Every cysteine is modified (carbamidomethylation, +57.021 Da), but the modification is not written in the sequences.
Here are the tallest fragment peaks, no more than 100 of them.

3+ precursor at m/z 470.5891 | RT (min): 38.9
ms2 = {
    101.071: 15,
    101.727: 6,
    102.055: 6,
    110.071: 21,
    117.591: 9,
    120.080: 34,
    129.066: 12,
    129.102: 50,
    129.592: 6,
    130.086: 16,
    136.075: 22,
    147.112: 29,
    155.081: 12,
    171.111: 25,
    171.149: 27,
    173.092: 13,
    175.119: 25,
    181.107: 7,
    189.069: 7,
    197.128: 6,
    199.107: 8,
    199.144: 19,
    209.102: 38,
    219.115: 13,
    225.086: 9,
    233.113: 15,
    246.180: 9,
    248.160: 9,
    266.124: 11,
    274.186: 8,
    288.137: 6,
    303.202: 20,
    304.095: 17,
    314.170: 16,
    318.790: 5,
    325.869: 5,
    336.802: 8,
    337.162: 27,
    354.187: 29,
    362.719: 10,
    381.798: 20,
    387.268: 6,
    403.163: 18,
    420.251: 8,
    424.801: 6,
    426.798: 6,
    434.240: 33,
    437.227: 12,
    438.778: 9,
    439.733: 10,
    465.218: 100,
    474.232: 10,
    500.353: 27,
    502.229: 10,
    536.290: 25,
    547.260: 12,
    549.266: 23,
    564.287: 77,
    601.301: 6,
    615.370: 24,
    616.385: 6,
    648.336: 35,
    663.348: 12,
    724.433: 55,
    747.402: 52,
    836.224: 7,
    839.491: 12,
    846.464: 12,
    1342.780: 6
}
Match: HAGAQVVVVDMGVK - 99%
Mods: none; Formula: C61H104N18O18S; Share of listed intensity explained: 61%; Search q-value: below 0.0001; Protein match: Nicotinate-nucleotide--dimethylbenzimidazole phosphoribosyltransferase (cobT, A0A0K2GBR3); Organism: Nitrospira moscoviensis; Measured neutral mass: 1408.745 Da; Residues whose order the peaks leave open: H1-A2
What each peak is: 147.11: y1+ | 246.18: y2+ | 303.20: y3+ | 434.24: y4+ | 549.27: y5+ | 648.34: y6+ | 747.40: y7+ | 846.46: y8+ | 209.10: b2+ | 266.12: b3+ | 337.16: b4+ | 465.22: b5+ | 233.11: b5++ | 564.29: b6+ | 663.35: b7+ | 129.10: y1-H2O+ | 130.09: y1-NH3+ | 547.26: b6-NH3+ | 181.11: a2+ | 437.23: a5+ | 536.29: a6+ | 129.07: AG internal | 171.15: VV-CO internal | 189.07: MG internal | 199.14: VV internal | 288.14: MGV internal | 304.10: DMG internal | 314.17: VVD internal | 403.16: VDMG internal | 101.07: immonium Q | 110.07: immonium H

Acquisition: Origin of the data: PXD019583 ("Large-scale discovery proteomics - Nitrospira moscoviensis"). Taxonomy: Nitrospira moscoviensis. Sample details: run type: fraction series; strain: M-1; genome: NZ_CP011801.1; material: cells; medium: NOB mineral salts medium with nitrite; setting: membrane bioreactor, steady state; extract: soluble protein fraction, high pH reversed-phase fractionated; fraction: high pH fraction 8. Protease used: trypsin. The instrument in this experiment was Q Exactive.